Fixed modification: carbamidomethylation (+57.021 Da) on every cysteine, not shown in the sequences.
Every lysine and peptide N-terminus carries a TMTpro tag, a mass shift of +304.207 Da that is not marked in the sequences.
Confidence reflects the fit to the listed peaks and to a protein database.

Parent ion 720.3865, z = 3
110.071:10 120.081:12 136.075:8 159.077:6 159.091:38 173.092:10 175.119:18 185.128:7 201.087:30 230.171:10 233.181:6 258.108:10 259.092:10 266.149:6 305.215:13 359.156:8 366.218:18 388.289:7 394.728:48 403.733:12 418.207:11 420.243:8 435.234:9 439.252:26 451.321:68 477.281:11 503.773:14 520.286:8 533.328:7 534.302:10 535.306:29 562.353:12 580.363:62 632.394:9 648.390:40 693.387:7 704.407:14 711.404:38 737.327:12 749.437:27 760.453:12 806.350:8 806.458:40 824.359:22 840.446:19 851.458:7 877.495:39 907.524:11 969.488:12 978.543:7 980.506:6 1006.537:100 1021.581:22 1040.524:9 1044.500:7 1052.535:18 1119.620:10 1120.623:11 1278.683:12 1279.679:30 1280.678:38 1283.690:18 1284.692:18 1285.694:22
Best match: TEITGAEIAEEMEK
Confidence: almost certain
PTMs: only the fixed ones
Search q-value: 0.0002
From protein: Arf-GAP with SH3 domain, ANK repeat and PH domain-containing protein 1 (ASAP1, Q9ULH1)
Residues: 196-209
Precursor neutral mass: 2158.138 Da
Residues whose order the peaks leave open: T1-E2
Explained peaks:
1006.537 b7
451.321 y1
580.363 y2
806.458 b5
648.390 b3
877.495 b6
711.404 y3
201.087 int(AE)
535.306 b2
749.437 b4
840.446 y4
305.215 tag ion
562.353 y2-H2O
969.488 y5
1120.623 b8 isotope
1119.620 b8
259.092 int(EE)
258.108 int(GAE)
173.092 int(AE-CO)
1040.524 y6
359.156 int(TGAE)
978.543 a7
185.128 int(IA)
693.387 y3-H2O
159.077 int(TG)

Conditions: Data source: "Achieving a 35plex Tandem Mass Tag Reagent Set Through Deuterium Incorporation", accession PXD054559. Origin (species): Homo sapiens. Recorded for this sample: material: cells. The proteins underwent trypsin digestion. Fragmentation mode: HCD.